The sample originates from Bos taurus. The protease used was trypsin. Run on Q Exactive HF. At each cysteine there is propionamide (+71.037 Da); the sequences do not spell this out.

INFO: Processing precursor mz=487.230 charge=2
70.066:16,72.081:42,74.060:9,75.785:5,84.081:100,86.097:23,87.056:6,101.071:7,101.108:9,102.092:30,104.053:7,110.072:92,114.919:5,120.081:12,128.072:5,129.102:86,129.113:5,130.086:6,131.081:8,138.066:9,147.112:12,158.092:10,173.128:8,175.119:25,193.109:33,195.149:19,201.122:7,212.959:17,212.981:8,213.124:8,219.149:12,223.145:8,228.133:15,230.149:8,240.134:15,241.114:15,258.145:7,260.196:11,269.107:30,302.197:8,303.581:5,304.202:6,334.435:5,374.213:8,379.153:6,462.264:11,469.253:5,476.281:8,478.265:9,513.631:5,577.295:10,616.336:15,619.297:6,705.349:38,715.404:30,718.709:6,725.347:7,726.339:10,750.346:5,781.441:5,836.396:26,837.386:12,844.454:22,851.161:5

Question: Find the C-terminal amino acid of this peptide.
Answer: Arginine, i.e. R.

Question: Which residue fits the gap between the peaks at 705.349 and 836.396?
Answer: Gap 131.047: methionine (M), residue mass 131.040.

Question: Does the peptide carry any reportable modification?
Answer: No, none.

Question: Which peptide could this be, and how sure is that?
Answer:
1) HMQDLSSR (almost certain, 99%)

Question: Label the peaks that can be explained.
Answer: 86.097 L/I immonium, 101.071 Q immonium, 104.053 M immonium, 110.072 H immonium, 129.113 R immonium, 158.092 y1-NH3, 175.119 y1, 241.114 a2, 269.107 b2, 379.153 b3-H2O, 462.264 y4, 577.295 y5, 705.349 y6, 836.396 y7

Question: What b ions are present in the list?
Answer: b2.

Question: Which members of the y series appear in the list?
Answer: y1, y4, y5, y6 and y7.

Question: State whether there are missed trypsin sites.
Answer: None.